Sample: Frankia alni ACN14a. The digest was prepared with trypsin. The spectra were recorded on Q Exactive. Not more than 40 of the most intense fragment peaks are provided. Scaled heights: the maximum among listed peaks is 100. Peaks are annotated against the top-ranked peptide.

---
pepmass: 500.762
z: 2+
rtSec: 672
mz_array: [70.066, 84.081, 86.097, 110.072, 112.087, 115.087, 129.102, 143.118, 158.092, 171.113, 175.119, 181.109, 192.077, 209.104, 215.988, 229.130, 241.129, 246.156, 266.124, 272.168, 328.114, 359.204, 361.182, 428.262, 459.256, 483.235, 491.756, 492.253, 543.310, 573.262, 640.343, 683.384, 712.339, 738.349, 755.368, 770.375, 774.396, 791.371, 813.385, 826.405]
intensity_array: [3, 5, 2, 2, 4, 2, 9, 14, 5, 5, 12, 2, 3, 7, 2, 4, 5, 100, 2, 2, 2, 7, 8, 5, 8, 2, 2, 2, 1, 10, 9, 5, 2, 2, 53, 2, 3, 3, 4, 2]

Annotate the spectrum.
{"70.066": "immonium P", "86.097": "immonium L/I", "112.087": "immonium R-NH3", "143.118": "a(2)", "158.092": "y(1)-NH3", "171.113": "b(2)", "175.119": "y(1)", "229.130": "y(2)-NH3", "246.156": "y(2)", "328.114": "int(PDD)", "361.182": "y(3)", "428.262": "b(4)", "491.756": "prec-H2O++", "492.253": "prec-NH3++", "573.262": "y(5)", "640.343": "b(6)", "712.339": "y(6)-NH3", "755.368": "b(7)", "813.385": "y(7)-NH3", "826.405": "b(8)"}

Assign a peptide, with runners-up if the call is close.
GITRPDDAR
Conf.: almost certain, 99%

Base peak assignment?
What appears at m/z 246.156 is y(2), namely the last 2 residues (AR), charge 1+.

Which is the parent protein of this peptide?
FMN-dependent alpha-hydroxy acid dehydrogenase (FRAAL3579, Q0RJT8), residues 257 to 265.

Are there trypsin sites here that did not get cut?
The peptide contains none.

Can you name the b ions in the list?
b2, b4, b6, b7 and b8.